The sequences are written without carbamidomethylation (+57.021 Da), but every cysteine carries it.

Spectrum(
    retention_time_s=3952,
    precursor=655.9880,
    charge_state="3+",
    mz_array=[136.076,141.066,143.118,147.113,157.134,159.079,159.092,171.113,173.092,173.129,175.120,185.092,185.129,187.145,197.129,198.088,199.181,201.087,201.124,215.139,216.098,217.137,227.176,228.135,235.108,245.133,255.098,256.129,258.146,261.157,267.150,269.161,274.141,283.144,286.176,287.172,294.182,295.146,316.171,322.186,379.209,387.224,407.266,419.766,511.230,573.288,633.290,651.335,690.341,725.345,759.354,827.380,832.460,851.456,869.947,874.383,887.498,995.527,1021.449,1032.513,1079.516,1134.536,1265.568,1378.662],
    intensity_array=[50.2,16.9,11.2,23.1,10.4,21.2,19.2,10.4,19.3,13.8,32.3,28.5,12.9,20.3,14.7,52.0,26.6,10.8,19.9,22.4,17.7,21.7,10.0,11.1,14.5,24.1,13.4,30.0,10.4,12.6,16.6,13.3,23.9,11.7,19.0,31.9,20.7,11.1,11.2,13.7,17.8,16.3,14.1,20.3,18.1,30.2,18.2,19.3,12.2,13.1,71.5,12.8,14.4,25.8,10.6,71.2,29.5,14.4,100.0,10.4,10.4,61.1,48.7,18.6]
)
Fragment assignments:
175.120: y1 +R
322.186: y2 +F
379.209: y3 +G
573.288: y5 +GH
759.354: y7 +GE
874.383: y8 +D
1021.449: y9 +F
511.230: y9^2+
1134.536: y10 +L
1265.568: y11 +M
633.290: y11^2+
1378.662: y12 +L
725.345: y13^2+ +A
159.079: b2 +AS
216.098: b3 +G
141.066: b2-H2O
198.088: b3-H2O
157.134: int. AL-CO
173.092: int. TA
173.129: int. VT-CO
185.129: int. AL
201.124: int. VT
217.137: int. LM-CO
245.133: int. LM
256.129: int. TTA-H2O
258.146: int. GVT
274.141: int. TTA
286.176: int. TAL
316.171: int. ALM
387.224: int. TTAL
Likeliest peptide: ASGVTTALMLFDGEGHGFR [0.99]
Modified residues: none; Formula: C86H132N24O27S; Precursor error: +0.4 ppm

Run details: The sample was digested using trypsin. MS2 fragmentation method: HCD.